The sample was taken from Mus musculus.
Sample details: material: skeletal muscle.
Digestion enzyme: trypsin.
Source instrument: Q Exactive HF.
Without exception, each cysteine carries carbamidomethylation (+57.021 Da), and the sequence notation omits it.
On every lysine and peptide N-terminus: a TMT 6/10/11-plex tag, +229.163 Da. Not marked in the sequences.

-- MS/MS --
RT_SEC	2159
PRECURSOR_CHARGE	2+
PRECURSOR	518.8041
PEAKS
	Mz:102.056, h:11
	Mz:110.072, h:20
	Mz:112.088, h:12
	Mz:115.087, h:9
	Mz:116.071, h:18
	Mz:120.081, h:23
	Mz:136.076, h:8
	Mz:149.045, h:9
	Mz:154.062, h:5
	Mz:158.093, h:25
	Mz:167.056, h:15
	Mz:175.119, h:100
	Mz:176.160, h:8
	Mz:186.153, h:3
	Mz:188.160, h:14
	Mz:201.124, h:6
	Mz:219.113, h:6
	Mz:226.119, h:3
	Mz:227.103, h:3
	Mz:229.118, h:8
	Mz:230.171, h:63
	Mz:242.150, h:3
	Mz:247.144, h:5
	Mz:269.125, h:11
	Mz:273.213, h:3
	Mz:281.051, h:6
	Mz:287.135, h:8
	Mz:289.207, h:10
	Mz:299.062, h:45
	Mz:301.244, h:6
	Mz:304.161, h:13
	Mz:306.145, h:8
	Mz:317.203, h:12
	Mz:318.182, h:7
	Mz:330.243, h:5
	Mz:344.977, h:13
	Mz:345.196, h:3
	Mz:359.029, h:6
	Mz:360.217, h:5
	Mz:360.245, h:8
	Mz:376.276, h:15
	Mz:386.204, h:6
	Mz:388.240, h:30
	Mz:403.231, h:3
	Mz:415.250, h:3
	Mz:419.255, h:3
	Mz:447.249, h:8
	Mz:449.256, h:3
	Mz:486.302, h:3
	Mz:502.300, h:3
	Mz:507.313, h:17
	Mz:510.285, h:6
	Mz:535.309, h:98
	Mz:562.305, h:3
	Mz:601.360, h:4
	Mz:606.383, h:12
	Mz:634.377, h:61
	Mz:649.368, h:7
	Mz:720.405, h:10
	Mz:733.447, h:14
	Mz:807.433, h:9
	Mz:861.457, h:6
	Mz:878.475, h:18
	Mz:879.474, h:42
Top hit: SAFVVER
Confidence: 0.99
Formula: C44[13C]4H78N11[15N]O13; Calculated monoisotopic mass: 1035.5916 Da; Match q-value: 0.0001; Protein: Signal transducer and activator of transcription 3 (Stat3, P42227); Protein positions: 319-325; Observed mass: 1035.594 Da
Peak identities:
m/z 175.119: y1
m/z 535.309: b3
m/z 230.171: cleaved tag
m/z 634.377: b4
m/z 388.240: b2
m/z 158.093: y1-NH3
m/z 120.081: imm. F
m/z 507.313: a3
m/z 733.447: b5
m/z 304.161: y2
m/z 112.088: imm. R-NH3
m/z 317.203: b1
m/z 606.383: a4
m/z 102.056: imm. E
m/z 289.207: a1
m/z 720.405: y6
m/z 287.135: y2-NH3
m/z 360.245: a2
m/z 229.118: internal-VE
m/z 649.368: y5
m/z 318.182: internal-AFV
m/z 219.113: internal-AF
m/z 510.285: precursor-NH3++
m/z 386.204: y3-NH3
m/z 201.124: internal-VE-CO
m/z 247.144: internal-FV
m/z 502.300: y4
m/z 403.231: y3